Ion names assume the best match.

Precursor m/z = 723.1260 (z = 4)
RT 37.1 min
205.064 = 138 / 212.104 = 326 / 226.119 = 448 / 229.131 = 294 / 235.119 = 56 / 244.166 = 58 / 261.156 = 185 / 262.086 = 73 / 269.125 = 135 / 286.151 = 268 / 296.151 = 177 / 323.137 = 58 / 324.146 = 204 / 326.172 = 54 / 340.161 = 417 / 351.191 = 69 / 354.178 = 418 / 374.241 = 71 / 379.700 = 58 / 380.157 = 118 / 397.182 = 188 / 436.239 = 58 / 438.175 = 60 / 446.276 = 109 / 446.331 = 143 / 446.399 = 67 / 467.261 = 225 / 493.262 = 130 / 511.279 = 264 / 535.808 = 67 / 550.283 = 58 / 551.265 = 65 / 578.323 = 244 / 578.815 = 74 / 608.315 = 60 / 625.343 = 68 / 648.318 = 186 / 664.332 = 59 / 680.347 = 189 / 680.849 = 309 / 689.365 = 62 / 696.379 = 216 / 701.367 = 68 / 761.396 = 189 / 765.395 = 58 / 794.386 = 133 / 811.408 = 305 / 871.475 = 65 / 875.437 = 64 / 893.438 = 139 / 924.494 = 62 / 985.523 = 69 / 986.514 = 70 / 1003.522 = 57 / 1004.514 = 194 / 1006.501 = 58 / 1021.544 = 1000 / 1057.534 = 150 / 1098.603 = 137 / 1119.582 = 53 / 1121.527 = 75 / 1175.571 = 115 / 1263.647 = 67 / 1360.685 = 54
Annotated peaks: 205.064 int(GM(+15.99)), 212.104 int(GPG), 226.119 b2, 235.119 int(PH), 261.156 y2, 262.086 int(GM(+15.99)G), 269.125 int(GPGG), 326.172 int(PID), 340.161 int(PGGQ), 351.191 b6++, 354.178 b3, 374.241 y3, 379.700 b7++, 436.239 b8++, 438.175 int(DANH), 467.261 b4, 493.262 b10++, 511.279 y9++, 578.323 b12++, 608.315 y5-NH3, 625.343 y5, 680.347 b14++, 680.849 y13++, 696.379 y6, 701.367 b6, 765.395 b16++, 794.386 y7-NH3, 811.408 y7, 871.475 b8, 924.494 y8, 985.523 b10, 1003.522 y9-H2O, 1004.514 y9-NH3, 1021.544 y9, 1057.534 y22-H2O++, 1098.603 b11, 1263.647 y12, 1360.685 y13
Suggested sequence: PQQLPHGLGGIGM(+15.99)GLGPGGQPIDANHLNK
How sure: high, 99%
Elemental formula: C125H201N39O38S
Mass error: +1.2 ppm
Bond coverage: 19 of 28
Taxon: Homo sapiens

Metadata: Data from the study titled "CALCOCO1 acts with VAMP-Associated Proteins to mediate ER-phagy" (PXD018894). The material is from Homo sapiens. Sample conditions: strain: Flp-In T-REx HEK293; material: cell lysate; genotype: stable expression of EGFP-CALCOCO1; treatment: bait: EGFP-CALCOCO1; extract: GFP immunoprecipitate. Cleaved with trypsin. The measurements used Q Exactive as the mass spectrometer and HCD for fragmentation.